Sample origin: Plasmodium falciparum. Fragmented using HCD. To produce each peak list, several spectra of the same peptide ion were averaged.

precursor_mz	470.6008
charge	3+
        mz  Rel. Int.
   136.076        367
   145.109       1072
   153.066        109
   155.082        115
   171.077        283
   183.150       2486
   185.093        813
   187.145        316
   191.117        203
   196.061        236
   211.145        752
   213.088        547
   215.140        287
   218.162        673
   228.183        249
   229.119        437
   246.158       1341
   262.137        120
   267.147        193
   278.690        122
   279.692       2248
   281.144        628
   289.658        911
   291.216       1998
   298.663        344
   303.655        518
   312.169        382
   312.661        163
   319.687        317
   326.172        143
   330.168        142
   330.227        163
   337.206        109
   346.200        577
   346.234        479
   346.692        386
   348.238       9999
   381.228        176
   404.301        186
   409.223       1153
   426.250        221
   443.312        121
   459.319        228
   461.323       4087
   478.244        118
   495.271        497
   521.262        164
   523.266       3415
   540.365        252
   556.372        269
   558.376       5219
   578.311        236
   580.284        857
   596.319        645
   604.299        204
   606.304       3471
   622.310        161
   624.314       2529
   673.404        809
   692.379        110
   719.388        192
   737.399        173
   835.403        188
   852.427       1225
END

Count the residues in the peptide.
Number of residues: 10.

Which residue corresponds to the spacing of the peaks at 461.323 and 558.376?
The difference is 97.053, which corresponds to proline (P), residue mass 97.053.

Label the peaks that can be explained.
291.216 [y1 +K[iTRAQ4plex]], 348.238 [y2 +G], 461.323 [y3 +L], 558.376 [y4 +P], 279.692 [y4++], 673.404 [y5 +D], 337.206 [y5++], 246.158 [b1 +[iTRAQ4plex]-T], 409.223 [b2 +Y], 523.266 [b3 +N], 624.314 [b4 +T], 737.399 [b5 +I], 852.427 [b6 +D], 330.227 [y2-H2O], 443.312 [y3-H2O], 540.365 [y4-H2O], 606.304 [b4-H2O], 719.388 [b5-H2O], 835.403 [b6-NH3], 218.162 [a1], 381.228 [a2], 495.271 [a3], 596.319 [a4], 183.150 [int PL-CO], 185.093 [int DP-CO], 187.145 [int TI-CO], 211.145 [int PL], 213.088 [int DP], 215.140 [int TI], 229.119 [int ID], 326.172 [int IDP], 330.168 [int TID], 136.076 [imm. Y], 145.109 [tag ion]

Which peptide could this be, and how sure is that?
[iTRAQ4plex]-TYNTIDPLGK[iTRAQ4plex]
ID confidence: confident, 99%
Alternatives: nothing close

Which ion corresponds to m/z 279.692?
Assignment for m/z 279.692: y4++, i.e. the last 4 residues (PLGK), charge 2+.

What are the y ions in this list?
y1, y2, y3, y4 and y5.

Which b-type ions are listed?
b1, b2, b3, b4, b5 and b6.